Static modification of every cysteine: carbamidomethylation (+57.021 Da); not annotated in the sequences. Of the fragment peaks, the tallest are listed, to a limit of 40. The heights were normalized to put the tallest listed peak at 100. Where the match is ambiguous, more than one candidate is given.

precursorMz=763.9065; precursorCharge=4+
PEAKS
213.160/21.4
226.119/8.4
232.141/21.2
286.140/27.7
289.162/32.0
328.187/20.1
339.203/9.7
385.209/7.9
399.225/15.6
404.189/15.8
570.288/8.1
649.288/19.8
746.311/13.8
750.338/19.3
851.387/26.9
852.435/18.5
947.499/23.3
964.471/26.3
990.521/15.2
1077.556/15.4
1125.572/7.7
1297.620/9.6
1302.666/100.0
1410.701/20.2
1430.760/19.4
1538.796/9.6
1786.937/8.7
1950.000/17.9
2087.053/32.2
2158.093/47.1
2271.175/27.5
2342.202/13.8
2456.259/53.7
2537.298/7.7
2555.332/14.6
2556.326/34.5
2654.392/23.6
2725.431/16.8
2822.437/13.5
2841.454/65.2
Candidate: LVDAVVNAIAHYNEIKPQLLTTGGTSDGR
Est. probability: 0.99
Alternative assignments: none
PTMs: none; Error: -0.7 ppm; Explained intensity: 76%; Backbone bonds with an ion: 19 of 28; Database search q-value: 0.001; Protein: Succinyl-diaminopimelate desuccinylase (dapE, A0A7H8UEN6); Residues: 300-328; Protein's organism: Enterobacter cloacae; Observed mass: 3051.597 Da; Stretches of unproven order: L1-V2, N13-I15, P17-Q18, G23-D27, G28-R29
Peak identities:
- 232.141: y_2
- 649.288: y_7
- 750.338: y_8
- 851.387: y_9
- 964.471: y_10
- 1077.556: y_11
- 1302.666: y_13
- 1430.760: y_14
- 1786.937: y_17
- 1950.000: y_18
- 2087.053: y_19
- 2158.093: y_20
- 2271.175: y_21
- 2342.202: y_22
- 2456.259: y_23
- 2555.332: y_24
- 2654.392: y_25
- 2725.431: y_26
- 947.499: y_27+++
- 213.160: b_2
- 328.187: b_3
- 399.225: b_4
- 2537.298: y_24-H2O
- 2822.437: y_27-H2O
- 226.119: int PQ
- 286.140: int VDA
- 339.203: int PQL
- 385.209: int VDAV
- 2556.326: y_24 isotope

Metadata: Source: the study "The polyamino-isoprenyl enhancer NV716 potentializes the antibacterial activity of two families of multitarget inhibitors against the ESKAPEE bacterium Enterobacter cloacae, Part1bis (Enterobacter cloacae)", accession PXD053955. Material from Enterobacter cloacae was analysed. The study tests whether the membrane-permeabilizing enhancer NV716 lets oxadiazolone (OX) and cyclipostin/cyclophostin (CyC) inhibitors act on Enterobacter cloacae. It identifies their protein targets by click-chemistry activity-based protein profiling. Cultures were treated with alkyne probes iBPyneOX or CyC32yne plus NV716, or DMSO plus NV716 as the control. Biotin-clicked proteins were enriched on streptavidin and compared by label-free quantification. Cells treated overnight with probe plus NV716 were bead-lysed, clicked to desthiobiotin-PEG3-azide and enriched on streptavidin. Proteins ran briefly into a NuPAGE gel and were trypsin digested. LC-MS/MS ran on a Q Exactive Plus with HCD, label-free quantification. Sample conditions: strain: ATCC 23355; material: cell lysate; extract: streptavidin enrichment of click-labelled proteins. Digestion enzyme: trypsin. Instrument = Q Exactive Plus. Note that fragments of known charge are reported as if singly charged.